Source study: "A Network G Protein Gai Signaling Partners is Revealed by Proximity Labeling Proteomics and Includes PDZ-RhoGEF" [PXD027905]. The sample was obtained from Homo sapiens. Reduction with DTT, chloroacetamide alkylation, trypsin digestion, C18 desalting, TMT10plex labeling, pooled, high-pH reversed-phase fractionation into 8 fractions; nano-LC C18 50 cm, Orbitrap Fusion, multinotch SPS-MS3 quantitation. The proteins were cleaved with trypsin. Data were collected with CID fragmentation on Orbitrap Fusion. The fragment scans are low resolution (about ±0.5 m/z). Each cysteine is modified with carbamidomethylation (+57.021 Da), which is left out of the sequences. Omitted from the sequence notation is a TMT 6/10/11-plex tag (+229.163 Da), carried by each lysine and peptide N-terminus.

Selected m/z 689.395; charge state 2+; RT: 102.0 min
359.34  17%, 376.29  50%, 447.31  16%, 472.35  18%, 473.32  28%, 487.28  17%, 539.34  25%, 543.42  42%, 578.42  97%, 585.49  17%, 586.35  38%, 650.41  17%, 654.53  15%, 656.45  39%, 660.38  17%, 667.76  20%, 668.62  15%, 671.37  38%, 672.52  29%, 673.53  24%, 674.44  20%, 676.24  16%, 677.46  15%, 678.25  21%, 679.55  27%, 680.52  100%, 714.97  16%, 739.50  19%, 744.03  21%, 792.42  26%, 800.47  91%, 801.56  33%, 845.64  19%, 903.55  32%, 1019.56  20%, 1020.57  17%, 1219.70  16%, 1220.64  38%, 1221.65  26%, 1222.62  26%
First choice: EGGLVDMAK (confidence 99%)
Modified residues: only the fixed ones
Chemical formula: C54[13C]8H106N12[15N]2O18S
Calculated monoisotopic mass: 1376.7739 Da
Order taken from the database: V5-D6
Matched peaks: [(359.34, "b1 or y1-NH3"), (376.29, "y1"), (447.31, "y2"), (473.32, "b3"), (578.42, "y3"), (586.35, "b4"), (680.52, "p-H2O^2"), (792.42, "y5"), (800.47, "b6"), (801.56, "b6 M+1"), (1019.56, "y8")]